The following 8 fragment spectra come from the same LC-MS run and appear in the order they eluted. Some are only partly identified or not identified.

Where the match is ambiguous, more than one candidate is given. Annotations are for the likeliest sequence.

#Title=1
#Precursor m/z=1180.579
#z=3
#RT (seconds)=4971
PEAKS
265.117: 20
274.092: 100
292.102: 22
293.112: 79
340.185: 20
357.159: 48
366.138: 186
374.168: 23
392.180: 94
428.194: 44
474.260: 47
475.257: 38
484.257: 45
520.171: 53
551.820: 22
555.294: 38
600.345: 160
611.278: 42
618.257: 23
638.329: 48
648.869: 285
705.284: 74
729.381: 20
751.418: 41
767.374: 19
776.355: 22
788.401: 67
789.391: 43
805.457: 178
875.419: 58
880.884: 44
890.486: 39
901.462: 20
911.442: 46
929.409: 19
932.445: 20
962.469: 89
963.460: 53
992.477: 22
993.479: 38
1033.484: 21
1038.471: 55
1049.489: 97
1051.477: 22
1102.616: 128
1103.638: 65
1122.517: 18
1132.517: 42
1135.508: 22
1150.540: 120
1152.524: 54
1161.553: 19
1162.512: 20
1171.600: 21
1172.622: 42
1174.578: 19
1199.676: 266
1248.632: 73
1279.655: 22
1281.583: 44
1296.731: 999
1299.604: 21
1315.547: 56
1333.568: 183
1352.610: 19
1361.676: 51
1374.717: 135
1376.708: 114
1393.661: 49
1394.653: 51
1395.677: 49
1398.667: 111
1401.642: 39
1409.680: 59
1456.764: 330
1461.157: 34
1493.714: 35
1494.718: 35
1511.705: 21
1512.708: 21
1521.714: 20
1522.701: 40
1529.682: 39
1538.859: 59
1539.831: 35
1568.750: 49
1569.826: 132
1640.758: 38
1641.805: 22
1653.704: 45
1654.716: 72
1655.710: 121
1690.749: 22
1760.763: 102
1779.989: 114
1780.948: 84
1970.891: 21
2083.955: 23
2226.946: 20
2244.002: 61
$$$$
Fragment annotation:
805.457 → y7
1102.616 → y10 +PSI
551.820 → y10 2+
1199.676 → y11 +P
600.345 → y11 2+
1296.731 → y12 +P
648.869 → y12 2+
1456.764 → y13 +C[+57.0215]
1569.826 → y14 +I
1779.989 → y16 +PI
890.486 → y16 2+
520.171 → b4
705.284 → b6 +GK
1333.568 → b11
1529.682 → b13 +PV
1760.763 → b15 +C[+57.0215]A
880.884 → b15 2+
929.409 → b16 2+ +P
1970.891 → b17 +I
2083.955 → b18 +I
2244.002 → b19 +C[+57.0215]
1122.517 → b19 2+
1315.547 → b11-H2O
1511.705 → b13-H2O
1033.484 → b18-H2O 2+
2226.946 → b19-NH3
1162.512 → b20-NH3 2+
1174.578 → precursor-H2O 3+
340.185 → PEL internal
357.159 → PVC[+57.0215] internal
428.194 → PVC[+57.0215]A internal
484.257 → PIIC[+57.0215] internal
638.329 → PVC[+57.0215]API internal
1512.708 → b13-H2O isotope
Best match: C[+57.0215]TEEGKW[+15.9949]SPELPVC[+57.0215]APIIC[+57.0215]PPPSIPTFATLR - very low

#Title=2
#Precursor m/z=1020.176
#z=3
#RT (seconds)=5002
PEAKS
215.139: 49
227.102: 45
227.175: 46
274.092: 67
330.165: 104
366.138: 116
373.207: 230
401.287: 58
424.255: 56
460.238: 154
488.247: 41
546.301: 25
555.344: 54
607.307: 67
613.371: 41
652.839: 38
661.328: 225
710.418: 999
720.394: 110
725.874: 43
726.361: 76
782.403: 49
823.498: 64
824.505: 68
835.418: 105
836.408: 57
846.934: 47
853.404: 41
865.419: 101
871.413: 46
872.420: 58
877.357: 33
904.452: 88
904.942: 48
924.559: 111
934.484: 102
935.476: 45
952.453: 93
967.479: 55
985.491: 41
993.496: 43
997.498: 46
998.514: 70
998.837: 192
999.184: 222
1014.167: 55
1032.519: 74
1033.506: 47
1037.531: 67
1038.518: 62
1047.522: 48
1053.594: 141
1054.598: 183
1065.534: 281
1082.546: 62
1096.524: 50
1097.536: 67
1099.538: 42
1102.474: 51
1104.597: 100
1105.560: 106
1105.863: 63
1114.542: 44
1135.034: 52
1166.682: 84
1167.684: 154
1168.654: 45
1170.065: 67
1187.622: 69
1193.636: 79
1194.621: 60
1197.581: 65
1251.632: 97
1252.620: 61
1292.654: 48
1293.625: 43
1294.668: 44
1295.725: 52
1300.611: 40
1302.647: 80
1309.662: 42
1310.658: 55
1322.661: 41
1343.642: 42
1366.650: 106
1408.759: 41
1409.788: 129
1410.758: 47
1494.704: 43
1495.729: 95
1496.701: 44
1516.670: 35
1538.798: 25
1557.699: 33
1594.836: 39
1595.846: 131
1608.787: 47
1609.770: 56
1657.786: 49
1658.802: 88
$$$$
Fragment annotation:
373.207 → y3 +PEK
460.238 → y4 +S
607.307 → y5 +F
720.394 → y6 +L
835.418 → y7 +D
934.484 → y8 +V
1104.597 → y10 +GL
1251.632 → y11 +M[+15.9949]
1366.650 → y12 +D
1608.787 → y14 +LQ[+0.9840]
997.498 → y17 2+ +KEQ
1097.536 → y19 2+ +SL
546.301 → b4
661.328 → b5 +D
865.419 → b7 +GF
952.453 → b8 +S
1065.534 → b9 +L
1193.636 → b10 +K
1322.661 → b11 +E
725.874 → b12 2+ +Q
782.403 → b13 2+ +L
846.934 → b14 2+ +Q[+0.9840]
904.452 → b15 2+ +D
1170.065 → b20 2+
1343.642 → b23 2+ +LFS
1187.622 → y11-CH4SO
1302.647 → y12-CH4SO
1047.522 → b9-H2O
652.839 → b11-H2O 2+
998.837 → precursor-CH4SO 3+
1014.167 → precursor-H2O 3+
Best match: FRIEDGFSLKEQLQ[+0.9840]DM[+15.9949]GLVDLFSPEK - medium / FRIEDGFSLKEQ[+0.9840]LQDM[+15.9949]GLVDLFSPEK - very low
Too few site-determining ions to place the modification firmly.

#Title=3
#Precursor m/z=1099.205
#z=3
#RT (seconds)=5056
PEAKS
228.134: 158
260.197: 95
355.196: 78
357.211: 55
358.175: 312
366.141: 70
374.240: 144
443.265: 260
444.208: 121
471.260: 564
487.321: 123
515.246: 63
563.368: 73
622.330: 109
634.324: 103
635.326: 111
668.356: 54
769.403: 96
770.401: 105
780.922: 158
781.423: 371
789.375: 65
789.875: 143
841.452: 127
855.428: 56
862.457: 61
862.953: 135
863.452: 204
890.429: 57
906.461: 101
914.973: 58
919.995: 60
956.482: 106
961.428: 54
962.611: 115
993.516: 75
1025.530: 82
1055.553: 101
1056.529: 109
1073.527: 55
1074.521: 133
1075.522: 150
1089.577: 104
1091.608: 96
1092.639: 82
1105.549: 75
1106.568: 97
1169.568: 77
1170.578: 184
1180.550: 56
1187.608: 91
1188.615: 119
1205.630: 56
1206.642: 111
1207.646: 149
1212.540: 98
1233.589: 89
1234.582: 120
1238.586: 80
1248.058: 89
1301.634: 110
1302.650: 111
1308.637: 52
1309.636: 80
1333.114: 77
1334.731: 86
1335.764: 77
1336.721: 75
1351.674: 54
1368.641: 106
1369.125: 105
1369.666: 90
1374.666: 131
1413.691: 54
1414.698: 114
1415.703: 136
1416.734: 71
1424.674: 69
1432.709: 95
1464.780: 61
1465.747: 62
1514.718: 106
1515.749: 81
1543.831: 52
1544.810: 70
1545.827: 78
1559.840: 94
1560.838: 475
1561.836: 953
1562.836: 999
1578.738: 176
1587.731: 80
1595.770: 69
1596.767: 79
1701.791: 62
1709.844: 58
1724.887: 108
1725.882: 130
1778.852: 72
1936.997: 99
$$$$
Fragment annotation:
563.368 → y4
841.452 → y6 +YD
956.482 → y7 +D
1055.553 → y8 +V
1170.578 → y9 +D
1374.666 → y11 +GF
1578.738 → y13 +GM[+15.9949]
789.875 → y13 2+
1778.852 → y15 +SL
1234.582 → y21 2+
471.260 → b4
1169.568 → b10
1514.718 → y13-CH4SO
1238.586 → b11-H2O
1351.674 → b12-H2O
443.265 → a4
Best match: NVKEN[+0.9840]IQDNISLFSLGM[+15.9949]GFDVDYDFLKR via the M+1 peak - low / NVKENIQ[+0.9840]DNISLFSLGM[+15.9949]GFDVDYDFLKR via the M+1 peak - very low

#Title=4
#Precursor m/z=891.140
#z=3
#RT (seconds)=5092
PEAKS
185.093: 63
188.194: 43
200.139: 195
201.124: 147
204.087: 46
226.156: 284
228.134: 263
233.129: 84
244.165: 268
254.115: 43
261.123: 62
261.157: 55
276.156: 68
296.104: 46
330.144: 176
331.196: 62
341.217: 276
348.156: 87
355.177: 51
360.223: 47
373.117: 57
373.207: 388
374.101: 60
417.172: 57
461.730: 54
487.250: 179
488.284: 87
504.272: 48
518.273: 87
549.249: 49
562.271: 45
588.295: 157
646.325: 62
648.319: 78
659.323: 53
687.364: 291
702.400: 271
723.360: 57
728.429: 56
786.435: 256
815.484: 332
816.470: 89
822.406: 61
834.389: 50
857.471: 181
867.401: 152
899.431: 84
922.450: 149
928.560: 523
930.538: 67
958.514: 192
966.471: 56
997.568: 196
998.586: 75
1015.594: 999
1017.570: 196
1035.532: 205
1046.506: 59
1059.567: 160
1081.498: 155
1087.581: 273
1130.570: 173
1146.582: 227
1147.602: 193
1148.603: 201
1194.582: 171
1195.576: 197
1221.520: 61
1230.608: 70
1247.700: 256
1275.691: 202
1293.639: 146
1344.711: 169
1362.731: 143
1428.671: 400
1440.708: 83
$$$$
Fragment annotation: no assignments
Best match: unidentified

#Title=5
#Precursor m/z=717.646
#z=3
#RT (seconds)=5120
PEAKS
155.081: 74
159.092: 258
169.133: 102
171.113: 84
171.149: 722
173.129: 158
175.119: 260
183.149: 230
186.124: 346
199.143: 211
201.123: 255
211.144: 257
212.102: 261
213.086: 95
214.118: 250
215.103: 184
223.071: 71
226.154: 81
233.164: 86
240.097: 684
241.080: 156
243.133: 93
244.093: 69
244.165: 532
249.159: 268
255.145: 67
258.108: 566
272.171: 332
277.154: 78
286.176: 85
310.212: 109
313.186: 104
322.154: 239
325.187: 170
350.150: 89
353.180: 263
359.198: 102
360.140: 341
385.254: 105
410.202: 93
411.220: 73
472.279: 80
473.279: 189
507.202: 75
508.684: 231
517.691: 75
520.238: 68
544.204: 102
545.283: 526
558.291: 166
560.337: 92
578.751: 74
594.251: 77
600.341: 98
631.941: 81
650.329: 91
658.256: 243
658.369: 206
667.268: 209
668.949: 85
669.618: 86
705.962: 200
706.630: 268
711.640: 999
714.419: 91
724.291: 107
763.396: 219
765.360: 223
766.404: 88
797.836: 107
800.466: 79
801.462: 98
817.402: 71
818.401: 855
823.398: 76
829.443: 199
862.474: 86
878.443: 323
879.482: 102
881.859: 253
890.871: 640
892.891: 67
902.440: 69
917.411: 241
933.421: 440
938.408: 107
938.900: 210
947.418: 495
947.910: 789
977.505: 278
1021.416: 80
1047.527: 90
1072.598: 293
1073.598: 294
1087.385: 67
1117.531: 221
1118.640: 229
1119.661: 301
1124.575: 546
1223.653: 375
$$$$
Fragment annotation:
175.119 → y1 +R
272.171 → y2 +P
385.254 → y3 +I
545.283 → y4 +C[+57.0215]
658.369 → y5 +L
818.401 → y6 +C[+57.0215]
933.421 → y7 +D
1117.531 → y9 +AL
797.836 → y12 2+ +FYE[+37.9469]
890.871 → y14 2+ +GE
594.251 → y14 3+
947.418 → y15 2+ +L
631.941 → y15 3+
258.108 → b2 +EQ
255.145 → y2-NH3
881.859 → y14-H2O 2+
938.408 → y15-H2O 2+
938.900 → y15-NH3 2+
240.097 → b2-H2O
241.080 → b2-NH3
353.180 → b3-H2O
410.202 → b4-H2O
711.640 → precursor-H2O 3+
Best match: EQLGEFYEALDC[+57.0215]LC[+57.0215]IPR with a calcium ion in place of two protons (+37.947 Da); the site is not settled - fairly high

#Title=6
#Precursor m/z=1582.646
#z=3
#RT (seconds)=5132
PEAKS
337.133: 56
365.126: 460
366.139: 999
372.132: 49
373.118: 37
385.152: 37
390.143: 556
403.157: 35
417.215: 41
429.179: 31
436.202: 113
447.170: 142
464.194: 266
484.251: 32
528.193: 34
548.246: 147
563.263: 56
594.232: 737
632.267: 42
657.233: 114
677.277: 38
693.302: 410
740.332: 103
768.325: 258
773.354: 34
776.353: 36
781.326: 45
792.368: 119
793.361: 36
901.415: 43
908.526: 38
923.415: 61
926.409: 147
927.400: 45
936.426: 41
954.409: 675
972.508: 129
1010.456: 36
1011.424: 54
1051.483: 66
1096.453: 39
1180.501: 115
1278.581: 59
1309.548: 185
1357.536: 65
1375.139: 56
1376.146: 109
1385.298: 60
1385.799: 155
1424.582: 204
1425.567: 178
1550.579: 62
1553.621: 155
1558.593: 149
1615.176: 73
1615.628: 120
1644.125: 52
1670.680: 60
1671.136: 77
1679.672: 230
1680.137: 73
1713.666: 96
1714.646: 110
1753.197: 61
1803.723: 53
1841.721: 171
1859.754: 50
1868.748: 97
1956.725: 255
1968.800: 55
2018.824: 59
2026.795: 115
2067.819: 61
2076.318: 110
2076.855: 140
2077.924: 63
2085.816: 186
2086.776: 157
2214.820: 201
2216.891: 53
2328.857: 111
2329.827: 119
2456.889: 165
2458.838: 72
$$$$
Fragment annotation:
390.143 → y3 +C[+57.0215]PN
447.170 → y4 +G
594.232 → y5 +F
693.302 → y6 +V
792.368 → y7 +V
923.415 → y8 +M
1010.456 → y9 +S
403.157 → b3 +DTW
768.325 → b6 +VEH
954.409 → b7 +W
1051.483 → b8 +P
1180.501 → b9 +E
1309.548 → b10 +E
1424.582 → b11 +D
1553.621 → b12 +E
1713.666 → b13 +C[+57.0215]
1841.721 → b14 +Q
1956.725 → b15 +D
2085.816 → b16 +E
2214.820 → b17 +E
2328.857 → b18 +N
2456.889 → b19 +Q
1357.536 → b21 2+ +KQ[+0.9840]
1615.628 → b25 2+
1644.125 → b26 2+ +G
1679.672 → b27 2+ +A
1753.197 → b28 2+ +F
1803.723 → b29 2+ +T
2026.795 → b33 2+
2076.318 → b34 2+ +V
372.132 → y3-H2O
373.118 → y3-NH3
385.152 → b3-H2O
1550.579 → b24-NH3 2+
1670.680 → b27-H2O 2+
1671.136 → b27-NH3 2+
1859.754 → b30-NH3 2+
1968.800 → b32-NH3 2+
2067.819 → b34-NH3 2+
740.332 → a6
926.409 → a7
365.126 → FGC[+57.0215] internal
417.215 → SMVV internal
464.194 → VFGC[+57.0215] internal
Best match: DTWVEHWPEEDEC[+57.0215]QDEENQKQ[+0.9840]C[+57.0215]QDLGAFTESMVVFGC[+57.0215]PN via the M+1 peak - fairly high

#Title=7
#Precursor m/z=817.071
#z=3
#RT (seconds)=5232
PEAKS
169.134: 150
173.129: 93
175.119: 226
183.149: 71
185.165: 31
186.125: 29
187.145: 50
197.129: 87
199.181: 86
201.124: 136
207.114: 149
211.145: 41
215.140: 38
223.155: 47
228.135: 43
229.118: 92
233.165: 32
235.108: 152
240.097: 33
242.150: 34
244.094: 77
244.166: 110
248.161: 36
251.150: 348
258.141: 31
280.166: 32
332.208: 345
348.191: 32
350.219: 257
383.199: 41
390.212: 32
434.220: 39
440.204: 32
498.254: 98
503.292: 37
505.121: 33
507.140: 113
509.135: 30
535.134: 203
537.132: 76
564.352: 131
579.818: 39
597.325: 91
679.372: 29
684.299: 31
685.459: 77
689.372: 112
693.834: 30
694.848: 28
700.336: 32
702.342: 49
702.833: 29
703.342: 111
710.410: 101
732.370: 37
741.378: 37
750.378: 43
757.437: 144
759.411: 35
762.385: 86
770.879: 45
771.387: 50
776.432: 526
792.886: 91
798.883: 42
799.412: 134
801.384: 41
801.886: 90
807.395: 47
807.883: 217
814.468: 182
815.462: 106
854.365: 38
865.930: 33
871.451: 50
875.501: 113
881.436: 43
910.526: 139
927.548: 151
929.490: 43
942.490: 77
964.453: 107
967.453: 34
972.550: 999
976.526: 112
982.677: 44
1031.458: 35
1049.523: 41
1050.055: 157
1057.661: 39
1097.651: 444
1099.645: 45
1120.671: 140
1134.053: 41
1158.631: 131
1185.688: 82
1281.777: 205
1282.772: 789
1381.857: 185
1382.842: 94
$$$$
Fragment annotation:
175.119 → y1 +R
564.352 → y4 +IYL
679.372 → y5 +D
776.432 → y6 +P
875.501 → y7 +V
972.550 → y8 +P
1158.631 → y9 +W
579.818 → y9 2+
215.140 → b2 +TI
759.411 → y6-NH3
197.129 → b2-H2O
700.336 → b6-H2O
187.145 → a2
Best match: TIDQM[+15.9949]LN[+0.9840]SELQ[+0.9840]WPVPDIYLR - low / TIDQM[+15.9949]LN[+0.9840]SELQWPVPDIYLR via the M+1 peak - very low / TIDQ[+0.9840]M[+15.9949]LNSELQ[+0.9840]WPVPDIYLR - very low / TIDQ[+0.9840]M[+15.9949]LN[+0.9840]SELQWPVPDIYLR - very low

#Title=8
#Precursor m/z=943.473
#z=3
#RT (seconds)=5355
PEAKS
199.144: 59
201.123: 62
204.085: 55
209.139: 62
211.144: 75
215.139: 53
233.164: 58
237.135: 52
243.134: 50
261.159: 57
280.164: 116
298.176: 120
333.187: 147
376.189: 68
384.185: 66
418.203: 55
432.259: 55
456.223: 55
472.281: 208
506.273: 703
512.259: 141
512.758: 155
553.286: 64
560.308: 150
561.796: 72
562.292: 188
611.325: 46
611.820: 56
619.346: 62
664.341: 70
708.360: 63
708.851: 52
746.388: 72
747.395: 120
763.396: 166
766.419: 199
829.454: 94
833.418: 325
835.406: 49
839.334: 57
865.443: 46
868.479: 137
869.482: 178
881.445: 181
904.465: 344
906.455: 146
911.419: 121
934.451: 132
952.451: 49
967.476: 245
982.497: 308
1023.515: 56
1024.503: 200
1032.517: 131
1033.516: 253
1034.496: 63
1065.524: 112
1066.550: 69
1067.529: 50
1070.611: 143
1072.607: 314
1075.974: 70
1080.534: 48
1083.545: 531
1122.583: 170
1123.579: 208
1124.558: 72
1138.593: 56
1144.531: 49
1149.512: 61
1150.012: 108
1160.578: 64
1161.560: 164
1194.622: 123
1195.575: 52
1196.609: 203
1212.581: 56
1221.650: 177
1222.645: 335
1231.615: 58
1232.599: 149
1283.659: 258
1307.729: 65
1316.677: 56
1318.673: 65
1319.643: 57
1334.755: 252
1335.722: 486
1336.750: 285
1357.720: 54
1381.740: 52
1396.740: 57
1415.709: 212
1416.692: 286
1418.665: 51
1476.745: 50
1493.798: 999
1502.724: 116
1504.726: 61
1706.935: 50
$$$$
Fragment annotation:
333.187 → y3 +SAR
432.259 → y4 +V
560.308 → y5 +Q
746.388 → y6 +W
833.418 → y7 +S
904.465 → y8 +A
1032.517 → y9 +Q
1160.578 → y10 +Q
1231.615 → y11 +A
1318.673 → y12 +S
1415.709 → y13 +P
708.360 → y13 2+
1502.724 → y14 +S
376.189 → b3 +IDF
952.451 → b8
1065.524 → b9 +L
1212.581 → b10 +F
1161.560 → y21-NH3 2+
1195.575 → b10-NH3
201.123 → a2
747.395 → y6 isotope
1033.516 → y9 isotope
Best match: IDFLN[+0.9840]NYALFLSPSAQQASWQVSAR via the M+1 peak - very low / IDFLN[+0.9840]NYALFLSPSAQQ[+0.9840]ASWQVSAR - very low / IDFLNN[+0.9840]YALFLSPSAQQ[+0.9840]ASWQVSAR - very low / IDFLN[+0.9840]NYALFLSPSAQ[+0.9840]QASWQVSAR - very low

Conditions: Sampled organism(s): Homo sapiens. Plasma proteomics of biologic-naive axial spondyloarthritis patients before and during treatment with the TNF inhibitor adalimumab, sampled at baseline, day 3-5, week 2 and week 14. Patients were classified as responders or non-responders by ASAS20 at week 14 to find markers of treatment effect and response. Sample conditions: material: depleted plasma; treatment: adalimumab; clinical group: axial spondyloarthritis, responder. Digestion: trypsin. Acquisition was done on Q Exactive HF.